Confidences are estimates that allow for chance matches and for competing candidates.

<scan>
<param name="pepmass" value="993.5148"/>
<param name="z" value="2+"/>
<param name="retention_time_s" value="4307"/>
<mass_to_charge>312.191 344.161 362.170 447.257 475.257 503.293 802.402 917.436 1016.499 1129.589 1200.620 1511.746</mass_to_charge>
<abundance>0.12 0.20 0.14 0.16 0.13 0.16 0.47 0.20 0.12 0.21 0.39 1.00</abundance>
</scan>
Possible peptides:
  IPTYPDVALVDSPDKAER | fairly confident, 90%
Modifications: none
Formula: C88H140N22O30
Monoisotopic mass: 1985.0106 Da
Mass error: +2.3 ppm
Intensity explained: 100%
Bond coverage: 8 of 17
Protein match: Amidohydrolase (DC432_14890, A0A2T7VZK8)
Stretches of unproven order: I1-T3, P5-V7, S12-D14, K15-R18
Matched peaks: 1511.746 = y14; 802.402 = y7; 1200.620 = y11; 1129.589 = y10; 344.161 = internal PTY-H2O; 917.436 = y8; 503.293 = y4; 447.257 = a4; 362.170 = internal PTY; 475.257 = b4; 1016.499 = y9; 312.191 = b3

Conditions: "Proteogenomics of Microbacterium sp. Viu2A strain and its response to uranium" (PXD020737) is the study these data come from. The sample analysed here came from Microbacterium sp. Experimental condition: strain: Viu2A. Proteolytic enzyme: trypsin. The mass spectrometer was Q Exactive HF.